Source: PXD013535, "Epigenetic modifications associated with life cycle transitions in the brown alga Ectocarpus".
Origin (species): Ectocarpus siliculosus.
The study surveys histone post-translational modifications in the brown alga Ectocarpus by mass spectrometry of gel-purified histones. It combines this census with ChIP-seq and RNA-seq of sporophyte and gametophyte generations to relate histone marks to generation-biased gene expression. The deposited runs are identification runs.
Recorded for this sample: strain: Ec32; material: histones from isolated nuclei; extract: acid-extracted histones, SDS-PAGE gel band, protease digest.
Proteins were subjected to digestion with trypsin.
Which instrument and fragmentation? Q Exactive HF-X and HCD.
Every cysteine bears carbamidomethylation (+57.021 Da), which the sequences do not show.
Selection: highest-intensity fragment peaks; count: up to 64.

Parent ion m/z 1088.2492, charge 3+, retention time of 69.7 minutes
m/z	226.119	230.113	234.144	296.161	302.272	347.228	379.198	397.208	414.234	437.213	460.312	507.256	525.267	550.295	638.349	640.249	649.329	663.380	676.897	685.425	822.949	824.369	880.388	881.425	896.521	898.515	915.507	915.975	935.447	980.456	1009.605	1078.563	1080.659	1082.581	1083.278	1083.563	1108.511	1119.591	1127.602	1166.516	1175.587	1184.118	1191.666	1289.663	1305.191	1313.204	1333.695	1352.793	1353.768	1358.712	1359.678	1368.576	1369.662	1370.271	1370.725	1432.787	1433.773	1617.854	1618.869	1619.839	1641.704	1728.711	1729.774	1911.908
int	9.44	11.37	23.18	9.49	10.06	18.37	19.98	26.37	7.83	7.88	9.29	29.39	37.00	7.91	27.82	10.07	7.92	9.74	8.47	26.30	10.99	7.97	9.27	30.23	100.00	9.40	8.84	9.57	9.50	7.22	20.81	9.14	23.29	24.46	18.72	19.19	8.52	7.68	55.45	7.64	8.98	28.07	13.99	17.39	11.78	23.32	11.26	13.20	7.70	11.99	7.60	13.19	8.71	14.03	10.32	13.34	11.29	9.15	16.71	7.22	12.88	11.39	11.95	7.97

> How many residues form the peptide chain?
The peptide is 30 residues long.

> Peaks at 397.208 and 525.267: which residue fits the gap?
Gap of 128.059 observed, consistent with residue mass 128.059 for glutamine (Q).

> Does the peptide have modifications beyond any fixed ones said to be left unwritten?
Yes, record cyclisation to pyroglutamate on the N-terminus.

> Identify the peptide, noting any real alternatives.
(pyro)-QLATQINEKPQVVGEYESGKAIPNPQLISK
Match confidence: 0.99

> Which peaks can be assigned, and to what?
226.119 [int. PQ] | 230.113 [int. TQ] | 234.144 [y2] | 296.161 [b3] | 347.228 [y3] | 379.198 [b4-H2O] | 397.208 [b4] | 414.234 [int. LATQ] | 437.213 [int. PNPQ] | 460.312 [y4] | 507.256 [b5-H2O] | 525.267 [b5] | 550.295 [int. PNPQL] | 638.349 [b6] | 663.380 [int. PNPQLI] | 676.897 [y13++] | 685.425 [y6] | 822.949 [y15++] | 881.425 [b8] | 896.521 [y8] | 915.975 [y17++] | 1009.605 [y9] | 1080.659 [y10] | 1082.581 [p-NH3+++] | 1127.602 [y21++] | 1175.587 [b22-NH3++] | 1184.118 [b22++] | 1191.666 [y22++] | 1289.663 [b24++] | 1313.204 [y24++] | 1333.695 [b12] | 1352.793 [y13] | 1432.787 [b13] | 1433.773 [y26++] | 1618.869 [b15]

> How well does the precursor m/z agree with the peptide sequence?
Computed m/z 1088.2488, giving +0.4 ppm error.

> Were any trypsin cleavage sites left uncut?
The sequence shows 1: after K20.